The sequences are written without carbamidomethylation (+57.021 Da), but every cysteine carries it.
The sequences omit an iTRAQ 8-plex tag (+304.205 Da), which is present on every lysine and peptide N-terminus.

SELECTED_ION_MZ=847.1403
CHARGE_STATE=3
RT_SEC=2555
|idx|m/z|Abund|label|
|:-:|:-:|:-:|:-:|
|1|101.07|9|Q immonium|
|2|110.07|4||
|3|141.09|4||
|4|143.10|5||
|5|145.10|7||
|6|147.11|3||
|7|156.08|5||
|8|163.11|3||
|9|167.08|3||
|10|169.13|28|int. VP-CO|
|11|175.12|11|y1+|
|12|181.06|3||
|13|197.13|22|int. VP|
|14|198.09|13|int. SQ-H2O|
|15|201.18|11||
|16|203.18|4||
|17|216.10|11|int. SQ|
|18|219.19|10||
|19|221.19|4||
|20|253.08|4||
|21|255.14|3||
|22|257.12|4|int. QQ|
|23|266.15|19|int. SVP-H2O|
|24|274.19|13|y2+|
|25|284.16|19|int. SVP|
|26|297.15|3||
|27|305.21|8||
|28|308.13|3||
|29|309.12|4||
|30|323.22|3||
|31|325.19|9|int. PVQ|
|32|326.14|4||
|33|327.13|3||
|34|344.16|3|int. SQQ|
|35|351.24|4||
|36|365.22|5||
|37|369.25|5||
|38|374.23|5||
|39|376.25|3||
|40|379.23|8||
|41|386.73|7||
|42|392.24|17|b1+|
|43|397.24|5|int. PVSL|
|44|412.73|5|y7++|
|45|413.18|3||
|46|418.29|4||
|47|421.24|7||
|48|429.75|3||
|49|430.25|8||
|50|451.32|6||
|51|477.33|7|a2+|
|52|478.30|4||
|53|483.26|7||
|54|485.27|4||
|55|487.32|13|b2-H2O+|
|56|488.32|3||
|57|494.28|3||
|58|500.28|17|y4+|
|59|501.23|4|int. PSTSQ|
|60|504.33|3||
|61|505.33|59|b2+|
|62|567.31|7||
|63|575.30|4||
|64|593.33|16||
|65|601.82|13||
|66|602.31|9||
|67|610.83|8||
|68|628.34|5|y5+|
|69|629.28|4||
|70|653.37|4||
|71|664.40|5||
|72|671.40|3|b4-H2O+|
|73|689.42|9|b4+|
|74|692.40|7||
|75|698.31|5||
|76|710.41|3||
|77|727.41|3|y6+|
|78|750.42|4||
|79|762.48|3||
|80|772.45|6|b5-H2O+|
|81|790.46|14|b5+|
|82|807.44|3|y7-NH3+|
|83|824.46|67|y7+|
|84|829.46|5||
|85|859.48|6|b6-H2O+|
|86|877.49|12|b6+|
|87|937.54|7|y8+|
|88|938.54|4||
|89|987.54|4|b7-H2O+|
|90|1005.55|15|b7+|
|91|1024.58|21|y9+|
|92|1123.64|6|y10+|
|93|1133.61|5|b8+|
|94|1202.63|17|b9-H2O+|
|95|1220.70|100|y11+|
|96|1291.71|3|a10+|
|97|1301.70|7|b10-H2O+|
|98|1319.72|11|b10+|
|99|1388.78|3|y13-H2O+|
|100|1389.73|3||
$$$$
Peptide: SLPSTSQQSVPVSLPVQPEVR, confident, 99%
Modifications: only the fixed ones
Elemental formula: C104[13C]7H187N30[15N]O36
Calculated monoisotopic mass: 2538.3960 Da
Precursor error: +1.2 ppm
Intensity explained: 68%
Neutral mass: 2538.399 Da
Order not shown by the fragments: P3-S4, S9-V10, P18-E19

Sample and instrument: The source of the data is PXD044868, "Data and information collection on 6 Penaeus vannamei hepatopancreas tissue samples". The sample analysed here came from Penaeus vannamei. Shrimp (Penaeus vannamei) were injected with dsRNA against interferon regulatory factor (PvIRF) or control EGFP dsRNA, then infected with white spot syndrome virus 12 h later. Hepatopancreas was collected 12 h after infection, pooled into three subgroups per group, and profiled by iTRAQ quantitative proteomics. Sample conditions: material: hepatopancreas; treatment: white spot syndrome virus infection; time: 12 h post infection. Digest: trypsin. Spectra from Q Exactive HF.